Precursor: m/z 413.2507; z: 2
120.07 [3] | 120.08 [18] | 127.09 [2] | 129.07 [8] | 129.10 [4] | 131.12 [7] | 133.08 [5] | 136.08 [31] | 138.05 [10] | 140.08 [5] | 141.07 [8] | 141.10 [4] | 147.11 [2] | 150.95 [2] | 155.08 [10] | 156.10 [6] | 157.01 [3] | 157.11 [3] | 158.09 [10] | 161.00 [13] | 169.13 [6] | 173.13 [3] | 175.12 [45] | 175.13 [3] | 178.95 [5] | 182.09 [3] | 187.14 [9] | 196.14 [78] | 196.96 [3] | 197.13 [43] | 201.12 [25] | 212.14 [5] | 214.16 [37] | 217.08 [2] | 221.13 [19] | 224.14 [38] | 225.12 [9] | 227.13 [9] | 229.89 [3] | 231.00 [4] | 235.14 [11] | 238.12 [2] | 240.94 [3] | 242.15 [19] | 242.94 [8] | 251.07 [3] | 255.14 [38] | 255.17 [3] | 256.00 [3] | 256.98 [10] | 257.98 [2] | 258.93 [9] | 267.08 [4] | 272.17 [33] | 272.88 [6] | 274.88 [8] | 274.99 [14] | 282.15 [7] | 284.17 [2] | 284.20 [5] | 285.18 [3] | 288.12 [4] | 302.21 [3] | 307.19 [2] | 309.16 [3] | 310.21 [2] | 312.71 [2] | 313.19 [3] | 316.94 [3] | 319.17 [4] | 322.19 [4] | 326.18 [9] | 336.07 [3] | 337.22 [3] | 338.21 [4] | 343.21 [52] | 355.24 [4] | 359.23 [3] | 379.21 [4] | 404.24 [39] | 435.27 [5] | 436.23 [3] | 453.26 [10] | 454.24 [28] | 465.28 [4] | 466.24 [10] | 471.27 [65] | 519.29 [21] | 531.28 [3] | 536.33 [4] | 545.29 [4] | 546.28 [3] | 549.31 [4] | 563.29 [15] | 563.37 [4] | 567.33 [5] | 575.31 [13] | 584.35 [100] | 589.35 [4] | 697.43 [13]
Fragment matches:
175.12,y1
272.17,y2
343.21,y3
471.27,y4
584.35,y5
697.43,y6
242.15,b2
355.24,b3
157.11,y1-18
158.09,y1-17
255.14,y2-17
326.18,y3-17
453.26,y4-18
454.24,y4-17
567.33,y5-17
284.17,y5-17^2+
224.14,b2-18
225.12,b2-17
337.22,b3-18
338.21,b3-17
465.28,b4-18
214.16,a2
404.24,precursor-18^2+
313.19,int. LQA
Candidate: QLLQAPR
Match confidence: very strong, 99%
Modifications: none
Chemical formula: C36H64N12O10
Bond coverage: 6 of 6
Source protein: Protein transport protein SEC23 (PTSG_01526, F2U0L5)
Protein positions: 693-699
Protein's organism: Salpingoeca rosetta
Precursor neutral mass: 824.487 Da
Order not fixed by the main ion series: none

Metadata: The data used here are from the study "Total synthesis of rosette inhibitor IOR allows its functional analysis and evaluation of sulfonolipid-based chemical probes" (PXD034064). Proteins were digested with trypsin.